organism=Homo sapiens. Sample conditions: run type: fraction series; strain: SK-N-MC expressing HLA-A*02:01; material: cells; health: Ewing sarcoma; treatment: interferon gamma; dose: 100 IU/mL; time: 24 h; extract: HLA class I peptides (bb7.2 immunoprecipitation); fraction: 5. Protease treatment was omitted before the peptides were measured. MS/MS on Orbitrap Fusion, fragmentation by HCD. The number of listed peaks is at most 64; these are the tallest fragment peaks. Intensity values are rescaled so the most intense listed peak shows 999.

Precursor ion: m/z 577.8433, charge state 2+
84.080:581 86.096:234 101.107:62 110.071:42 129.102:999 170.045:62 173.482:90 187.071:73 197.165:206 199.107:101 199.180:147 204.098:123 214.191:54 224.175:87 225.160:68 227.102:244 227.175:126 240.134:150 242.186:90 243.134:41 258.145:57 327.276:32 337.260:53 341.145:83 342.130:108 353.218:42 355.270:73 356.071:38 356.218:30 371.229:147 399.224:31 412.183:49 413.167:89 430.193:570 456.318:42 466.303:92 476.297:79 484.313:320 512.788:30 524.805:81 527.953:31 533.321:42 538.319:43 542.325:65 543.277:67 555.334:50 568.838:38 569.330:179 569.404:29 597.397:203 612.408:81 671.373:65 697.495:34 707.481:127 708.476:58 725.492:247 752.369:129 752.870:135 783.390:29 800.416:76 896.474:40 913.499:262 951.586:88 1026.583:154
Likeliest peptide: KLLEKIPENA
Match confidence: 99%
Could also be: nothing close
PTMs: none | Share of listed intensity explained: 70% | Bond coverage: 8 of 9 | Protein: Anion exchange protein 2 (SLC4A2, P04920) | Taxon: Homo sapiens
Peak labels:
84.08	immonium K-NH3
430.19	y4
484.31	b4
913.50	y8
725.49	b6
227.10	PE internal
86.10	immonium L/I
569.33	p-NH3++
1026.58	y9
240.13	EK-H2O internal
199.18	LL-CO internal
371.23	LEK internal
707.48	b6-H2O
227.18	LL internal
204.10	y2
199.11	PE-CO internal
466.30	b4-H2O
242.19	b2
413.17	y4-NH3
951.59	b8
224.18	b2-H2O
341.15	PEN internal
524.81	b9-NH3++
612.41	b5
476.30	b8++
800.42	y7
187.07	y2-NH3
355.27	b3
225.16	b2-NH3
543.28	y5
671.37	y6
101.11	a1
258.15	EK internal
214.19	a2
337.26	b3-H2O
412.18	y4-H2O
353.22	LEK-H2O internal
533.32	b9++
456.32	a4
243.13	LE internal
896.47	y8-NH3
568.84	p-H2O++
697.50	a6
327.28	a3
356.22	LLE internal
783.39	y7-NH3